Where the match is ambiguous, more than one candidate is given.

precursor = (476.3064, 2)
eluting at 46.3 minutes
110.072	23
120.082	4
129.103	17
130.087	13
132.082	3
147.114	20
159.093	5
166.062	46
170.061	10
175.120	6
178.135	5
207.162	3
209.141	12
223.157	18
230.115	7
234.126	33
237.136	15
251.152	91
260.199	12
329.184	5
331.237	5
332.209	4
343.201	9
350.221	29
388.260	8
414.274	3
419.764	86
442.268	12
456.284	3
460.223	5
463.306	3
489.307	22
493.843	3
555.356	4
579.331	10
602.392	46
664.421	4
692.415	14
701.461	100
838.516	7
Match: IHVITGALK 99%
Monoisotopic mass: 950.5913 Da
Bonds covered: 8 of 8
Protein: Rho GTPase-activating protein 12 (ARHGAP12, Q8IWW6)
Protein positions: 723-731
Taxon: Homo sapiens
Measured neutral mass: 950.598 Da
Fragment annotation:
m/z 110.072: immonium H
m/z 129.103: y1-H2O
m/z 130.087: y1-NH3
m/z 147.114: y1
m/z 209.141: int HV-CO
m/z 223.157: a2
m/z 230.115: int TGA
m/z 237.136: int HV
m/z 251.152: b2
m/z 260.199: y2
m/z 331.237: y3
m/z 332.209: b3-H2O
m/z 343.201: int ITGA
m/z 350.221: b3
m/z 388.260: y4
m/z 419.764: y8++
m/z 463.306: b4
m/z 489.307: y5
m/z 602.392: y6
m/z 664.421: a7
m/z 692.415: b7
m/z 701.461: y7
m/z 838.516: y8

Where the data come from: The specimen is from Homo sapiens. Frag. method: HCD.